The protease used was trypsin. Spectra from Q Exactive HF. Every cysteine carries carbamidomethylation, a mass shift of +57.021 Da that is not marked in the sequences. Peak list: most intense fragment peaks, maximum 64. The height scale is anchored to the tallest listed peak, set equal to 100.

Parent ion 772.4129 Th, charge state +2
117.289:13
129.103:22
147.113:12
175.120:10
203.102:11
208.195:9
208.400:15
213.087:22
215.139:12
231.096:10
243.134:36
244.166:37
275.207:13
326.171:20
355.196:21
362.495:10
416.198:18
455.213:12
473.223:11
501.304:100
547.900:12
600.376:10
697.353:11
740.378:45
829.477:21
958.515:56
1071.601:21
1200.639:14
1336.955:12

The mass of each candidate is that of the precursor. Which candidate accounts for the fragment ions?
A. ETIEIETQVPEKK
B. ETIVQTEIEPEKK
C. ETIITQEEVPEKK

Option: A; peptide: ETIEIETQVPEKK.

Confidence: firm, 99%
Assigned peaks: 501.304: y4, 958.515: y8, 243.134: internal IE, 129.103: y1-H2O, 213.087: b2-H2O, 829.477: y7, 355.196: internal PEK, 1071.601: y9, 326.171: b3-H2O, 1200.639: y10, 275.207: y2, 455.213: b4-H2O, 147.113: y1, 215.139: internal TI, 203.102: a2, 473.223: b4, 231.096: b2, 600.376: y5